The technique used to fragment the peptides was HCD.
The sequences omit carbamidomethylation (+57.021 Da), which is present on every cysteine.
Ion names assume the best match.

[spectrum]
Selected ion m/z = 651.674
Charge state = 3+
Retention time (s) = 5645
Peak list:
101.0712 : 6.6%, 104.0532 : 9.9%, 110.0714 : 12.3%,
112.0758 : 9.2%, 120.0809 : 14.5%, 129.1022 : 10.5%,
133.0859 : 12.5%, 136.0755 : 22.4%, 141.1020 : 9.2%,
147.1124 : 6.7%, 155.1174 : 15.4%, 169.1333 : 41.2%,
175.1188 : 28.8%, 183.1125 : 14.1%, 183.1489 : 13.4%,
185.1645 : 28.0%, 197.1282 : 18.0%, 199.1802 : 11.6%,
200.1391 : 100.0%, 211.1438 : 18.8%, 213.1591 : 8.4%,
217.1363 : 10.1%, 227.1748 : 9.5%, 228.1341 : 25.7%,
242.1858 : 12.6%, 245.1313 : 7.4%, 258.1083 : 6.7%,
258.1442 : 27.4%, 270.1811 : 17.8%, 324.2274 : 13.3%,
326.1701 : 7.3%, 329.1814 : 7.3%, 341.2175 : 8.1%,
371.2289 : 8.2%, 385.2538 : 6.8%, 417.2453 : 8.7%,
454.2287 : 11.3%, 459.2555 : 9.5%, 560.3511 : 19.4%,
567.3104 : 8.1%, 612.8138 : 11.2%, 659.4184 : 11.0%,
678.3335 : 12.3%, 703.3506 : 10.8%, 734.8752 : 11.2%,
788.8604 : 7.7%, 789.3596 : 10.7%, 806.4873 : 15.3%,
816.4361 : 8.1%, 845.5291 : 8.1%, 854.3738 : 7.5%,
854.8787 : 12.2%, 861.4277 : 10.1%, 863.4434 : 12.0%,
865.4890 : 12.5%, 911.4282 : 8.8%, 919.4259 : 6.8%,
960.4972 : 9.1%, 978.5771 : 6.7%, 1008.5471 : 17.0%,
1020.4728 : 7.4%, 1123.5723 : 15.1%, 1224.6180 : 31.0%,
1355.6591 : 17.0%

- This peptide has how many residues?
  18 residues long.

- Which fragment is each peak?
  175.12: y_1
560.35: y_5
659.42: y_6
806.49: y_7
1008.55: y_9
1123.57: y_10
1224.62: y_11
612.81: y_11++
1355.66: y_12
678.33: y_12++
734.88: y_13++
863.44: y_16++
228.13: b_2
329.18: b_3
385.25: y_3-NH3
200.14: a_2
258.14: internal-TGV
270.18: internal-GVL
371.23: internal-ITGV
104.05: immonium M
120.08: immonium F

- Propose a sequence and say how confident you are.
  NITGVLMTDSDFVSAVKR
Conf.: 0.99

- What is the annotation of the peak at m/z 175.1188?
  The ion observed at m/z 175.1188 is y_1. It represents the last residue (R), charge 1+.

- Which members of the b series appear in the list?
  b2 and b3.

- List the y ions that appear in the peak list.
  y1, y5, y6, y7, y9, y10, y11, y12, y13 and y16.

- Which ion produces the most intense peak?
  The annotation at m/z 200.1391 is a_2, which stands for the first 2 residues (NI), charge 1+, minus CO.